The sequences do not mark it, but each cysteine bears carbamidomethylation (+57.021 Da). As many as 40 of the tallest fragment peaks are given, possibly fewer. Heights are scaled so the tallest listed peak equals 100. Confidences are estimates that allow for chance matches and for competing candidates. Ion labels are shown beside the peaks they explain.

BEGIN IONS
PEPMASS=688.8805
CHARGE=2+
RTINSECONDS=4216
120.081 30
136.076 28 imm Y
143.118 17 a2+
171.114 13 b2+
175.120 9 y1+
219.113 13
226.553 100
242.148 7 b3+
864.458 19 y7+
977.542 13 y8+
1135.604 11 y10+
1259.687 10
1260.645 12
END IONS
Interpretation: AVASAINYDALIR
Posterior probability: 90%
PTMs: none | Formula: C61H101N17O19 | Error: +0.4 ppm | Intensity explained: 41% | Cleavages seen: 5 of 12 | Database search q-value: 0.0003 | Observed mass: 1375.746 Da | Order not fixed by the main ion series: A1-V2, S4-A5, N7-I12

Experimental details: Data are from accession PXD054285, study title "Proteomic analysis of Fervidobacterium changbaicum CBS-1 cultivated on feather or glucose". Sample organism: Fervidobacterium changbaicum. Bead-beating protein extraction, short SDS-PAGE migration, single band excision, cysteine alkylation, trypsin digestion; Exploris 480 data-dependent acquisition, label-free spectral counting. Sample details: strain: CBS-1; genome: CP026721. Proteins were digested with trypsin. Measurements were performed with Orbitrap Exploris 480 as the instrument.